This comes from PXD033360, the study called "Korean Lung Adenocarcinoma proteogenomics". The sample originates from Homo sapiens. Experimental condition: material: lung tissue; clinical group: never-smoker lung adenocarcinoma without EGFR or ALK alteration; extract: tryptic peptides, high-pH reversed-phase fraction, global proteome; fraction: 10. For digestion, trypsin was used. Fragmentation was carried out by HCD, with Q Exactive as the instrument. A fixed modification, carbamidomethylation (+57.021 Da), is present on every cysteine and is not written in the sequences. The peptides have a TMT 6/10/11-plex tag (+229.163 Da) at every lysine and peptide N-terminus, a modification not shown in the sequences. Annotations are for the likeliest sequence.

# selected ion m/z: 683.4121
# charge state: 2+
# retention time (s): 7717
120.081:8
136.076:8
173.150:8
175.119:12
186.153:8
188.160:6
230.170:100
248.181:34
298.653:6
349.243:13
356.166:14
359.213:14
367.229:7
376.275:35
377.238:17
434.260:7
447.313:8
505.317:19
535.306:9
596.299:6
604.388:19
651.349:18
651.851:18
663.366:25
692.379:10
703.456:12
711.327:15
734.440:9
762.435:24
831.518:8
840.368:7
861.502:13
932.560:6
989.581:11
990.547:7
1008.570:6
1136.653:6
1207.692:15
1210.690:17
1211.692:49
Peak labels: {"tag ion": 230.170, "y1": 376.275, "b4": 663.366, "b5": 762.435, "y3": 604.388, "y2": 505.317, "b1": 377.238, "a1": 349.243, "b6": 861.502, "y4": 703.456, "y7": 989.581, "a5": 734.440, "b3": 535.306, "y5": 831.518, "imm. F": 120.081, "b7": 990.547, "b2": 434.260, "y6": 932.560}
First choice: FGTQVVEK (confidence 0.99)
Modified residues: only the fixed ones
Formula: C57[13C]8H106N12[15N]2O17
Precursor mass error: +2.0 ppm
Share of listed intensity explained: 54%
Backbone bonds with an ion: 7 of 7
From protein: Complement C3 (C3, P01024)
Protein positions: 112-119
Observed mass: 1364.810 Da
Termini: one end was not made by the enzyme
Stretches of unproven order: none